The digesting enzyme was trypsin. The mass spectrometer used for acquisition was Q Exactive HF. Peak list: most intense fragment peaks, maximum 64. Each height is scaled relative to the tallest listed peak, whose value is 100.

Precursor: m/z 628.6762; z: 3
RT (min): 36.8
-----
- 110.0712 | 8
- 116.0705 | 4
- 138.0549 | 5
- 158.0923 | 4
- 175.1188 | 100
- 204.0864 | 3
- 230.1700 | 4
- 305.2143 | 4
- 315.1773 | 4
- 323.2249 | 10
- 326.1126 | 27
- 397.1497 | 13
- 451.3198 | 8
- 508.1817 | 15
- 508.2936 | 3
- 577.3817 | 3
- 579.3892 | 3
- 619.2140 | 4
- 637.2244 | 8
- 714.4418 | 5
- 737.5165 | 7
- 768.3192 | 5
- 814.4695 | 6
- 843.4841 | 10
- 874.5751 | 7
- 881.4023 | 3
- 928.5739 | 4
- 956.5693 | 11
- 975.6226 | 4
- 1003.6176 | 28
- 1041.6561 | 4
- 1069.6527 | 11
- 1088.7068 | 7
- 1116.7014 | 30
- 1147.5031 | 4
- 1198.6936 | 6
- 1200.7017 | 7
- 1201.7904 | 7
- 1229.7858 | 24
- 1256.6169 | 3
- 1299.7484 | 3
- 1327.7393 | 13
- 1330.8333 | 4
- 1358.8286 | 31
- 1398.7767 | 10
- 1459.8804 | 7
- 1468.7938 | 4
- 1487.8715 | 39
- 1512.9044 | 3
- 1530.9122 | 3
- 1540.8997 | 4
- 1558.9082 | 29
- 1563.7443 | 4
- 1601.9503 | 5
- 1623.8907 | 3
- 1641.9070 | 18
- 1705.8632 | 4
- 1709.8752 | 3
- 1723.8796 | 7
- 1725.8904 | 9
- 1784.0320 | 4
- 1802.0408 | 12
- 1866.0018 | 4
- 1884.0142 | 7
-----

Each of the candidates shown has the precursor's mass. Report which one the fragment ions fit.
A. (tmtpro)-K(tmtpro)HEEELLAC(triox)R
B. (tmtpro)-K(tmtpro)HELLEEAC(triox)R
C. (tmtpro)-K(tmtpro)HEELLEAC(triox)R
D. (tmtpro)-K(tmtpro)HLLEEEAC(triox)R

Answer: B ((tmtpro)-K(tmtpro)HELLEEAC(triox)R). Ion types: b and y; matched: 11 for A, 14 for B, 12 for C and 11 for D.

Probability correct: 0.90
Fragment ions:
- 175.1188: y1
- 1487.8715: b7
- 1358.8286: b6
- 1116.7014: b4
- 1558.9082: b8
- 1003.6176: b3
- 326.1126: y2
- 1229.7858: b5
- 508.1817: y4-H2O
- 397.1497: y3
- 637.2244: y5-H2O
- 110.0712: H immonium
- 1884.0142: p
- 1201.7904: a5
- 874.5751: b2
- 1459.8804: a7
- 737.5165: b1
- 1088.7068: a4
- 768.3192: y6
- 975.6226: a3
- 305.2143: intact tag
- 1330.8333: a6
- 1540.8997: b8-H2O
- 158.0923: y1-NH3
- 1147.5031: y9
- 881.4023: y7
- 1530.9122: a8